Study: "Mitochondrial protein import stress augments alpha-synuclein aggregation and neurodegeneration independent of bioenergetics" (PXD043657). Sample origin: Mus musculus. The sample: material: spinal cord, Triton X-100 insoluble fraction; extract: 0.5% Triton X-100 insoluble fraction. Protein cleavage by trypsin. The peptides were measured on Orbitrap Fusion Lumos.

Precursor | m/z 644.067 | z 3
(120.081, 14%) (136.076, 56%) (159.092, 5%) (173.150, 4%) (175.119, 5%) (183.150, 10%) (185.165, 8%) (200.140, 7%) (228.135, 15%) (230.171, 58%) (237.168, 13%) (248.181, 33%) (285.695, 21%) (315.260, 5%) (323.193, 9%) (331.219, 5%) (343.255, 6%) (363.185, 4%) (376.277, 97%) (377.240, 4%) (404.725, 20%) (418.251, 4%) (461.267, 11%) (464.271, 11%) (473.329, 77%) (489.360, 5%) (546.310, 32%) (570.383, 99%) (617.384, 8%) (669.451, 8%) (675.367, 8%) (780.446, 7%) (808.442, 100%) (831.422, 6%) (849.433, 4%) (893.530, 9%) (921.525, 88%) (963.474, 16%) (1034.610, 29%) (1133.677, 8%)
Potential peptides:
* (tmt)-TSQVYLIVQVPPK(tmt), probability 0.99
Modifications: a TMT 6/10/11-plex tag on the N-terminus and a TMT 6/10/11-plex tag on K13
Molecular formula: C85[13C]8H154N18[15N]2O23
Monoisotopic mass: 1929.1705 Da
Intensity explained: 79%
Backbone bonds with an ion: 11 of 12
Taxon: Mus musculus
Fragment matches: 376.28 [y1], 473.33 [y2], 237.17 [y2(2+)], 570.38 [y3], 285.70 [y3(2+)], 669.45 [y4], 331.22 [b1], 418.25 [b2], 546.31 [b3], 808.44 [b5], 921.53 [b6], 1034.61 [b7], 1133.68 [b8], 780.45 [a5], 893.53 [a6], 200.14 [QV-CO internal], 228.14 [QV internal], 136.08 [Imm-Y], 230.17 [intact tag]